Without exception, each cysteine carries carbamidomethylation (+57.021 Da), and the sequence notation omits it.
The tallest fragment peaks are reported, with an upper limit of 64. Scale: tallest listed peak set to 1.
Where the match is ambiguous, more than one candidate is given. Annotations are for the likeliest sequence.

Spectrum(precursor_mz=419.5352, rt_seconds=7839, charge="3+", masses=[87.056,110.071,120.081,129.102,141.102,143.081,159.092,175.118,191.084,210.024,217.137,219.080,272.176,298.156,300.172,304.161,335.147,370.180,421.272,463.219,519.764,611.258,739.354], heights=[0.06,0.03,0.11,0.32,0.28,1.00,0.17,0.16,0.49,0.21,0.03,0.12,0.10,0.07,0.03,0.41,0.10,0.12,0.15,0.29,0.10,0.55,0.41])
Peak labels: y1 = 175.118, y2 = 335.147, y4 = 611.258, y5 = 739.354, y5++ = 370.180, y6++ = 463.219, y7++ = 519.764, b2 = 219.080, a2 = 191.084, IW-CO internal = 272.176, IW internal = 300.172, imm F = 120.081, imm W = 159.092
Possible sequences:
* SMIWKFECR (very high, 99%)
Chemical formula: C56H85N15O14S2
Calculated monoisotopic mass: 1255.5842 Da
Explained intensity: 52%
Cleavages seen: 6 of 8
From protein: 3-hydroxyacyl-[acyl-carrier-protein] dehydratase FabZ (fabZ, Q88MG9)
Protein positions: 118-126
Neutral mass: 1255.584 Da
Order not shown by the fragments: S1-M2, F6-E7

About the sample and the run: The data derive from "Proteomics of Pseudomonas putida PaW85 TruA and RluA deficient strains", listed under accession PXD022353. Sample from Pseudomonas putida KT2440. Experimental condition: strain: PaW85 (KT2440 isogenic); material: whole cells; genotype: rluA deletion; medium: M9 glucose + casamino acids; time: mid-log phase. The digestion used trypsin. The mass spectrometer was LTQ Orbitrap XL.